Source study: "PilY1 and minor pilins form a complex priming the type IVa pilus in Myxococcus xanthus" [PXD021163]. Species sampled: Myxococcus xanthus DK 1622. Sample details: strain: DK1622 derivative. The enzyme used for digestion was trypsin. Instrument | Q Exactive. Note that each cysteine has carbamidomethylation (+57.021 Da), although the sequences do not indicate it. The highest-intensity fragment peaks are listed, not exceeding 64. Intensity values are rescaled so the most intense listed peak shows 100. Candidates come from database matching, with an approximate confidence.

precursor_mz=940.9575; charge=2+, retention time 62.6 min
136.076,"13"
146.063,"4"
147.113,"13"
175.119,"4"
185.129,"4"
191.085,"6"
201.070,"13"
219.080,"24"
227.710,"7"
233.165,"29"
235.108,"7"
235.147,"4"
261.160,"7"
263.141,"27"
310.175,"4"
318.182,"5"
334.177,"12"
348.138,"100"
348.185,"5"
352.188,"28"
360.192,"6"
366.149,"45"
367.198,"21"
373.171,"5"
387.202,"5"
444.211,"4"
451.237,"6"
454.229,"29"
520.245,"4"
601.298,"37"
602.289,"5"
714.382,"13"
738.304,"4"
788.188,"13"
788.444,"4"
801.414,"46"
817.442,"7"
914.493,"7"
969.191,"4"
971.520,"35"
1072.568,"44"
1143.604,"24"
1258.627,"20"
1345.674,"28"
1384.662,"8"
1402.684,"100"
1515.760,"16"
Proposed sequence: MSFLGSDATGISIFSGYK (prob. 50%) / MSFLGSDATGISLFSGYK (prob. 50%)
The I/L forms fit the peaks equally well.
Measured neutral mass: 1879.900 Da
Peak labels for the first candidate: {"y1": 147.113, "y2": 310.175, "y3": 367.198, "y4": 454.229, "y5": 601.298, "y6": 714.382, "y7": 801.414, "y8": 914.493, "y9": 971.520, "y10": 1072.568, "y11": 1143.604, "y12": 1258.627, "y13": 1345.674, "y14": 1402.684, "y15": 1515.760, "b2": 219.080, "b3": 366.149, "y14-H2O": 1384.662, "b2-H2O": 201.070, "b3-H2O": 348.138, "a2": 191.085, "internal FL-CO": 233.165, "internal SF": 235.108, "internal FL": 261.160, "internal FLG": 318.182, "internal LGSD": 373.171, "imm(Y)": 136.076}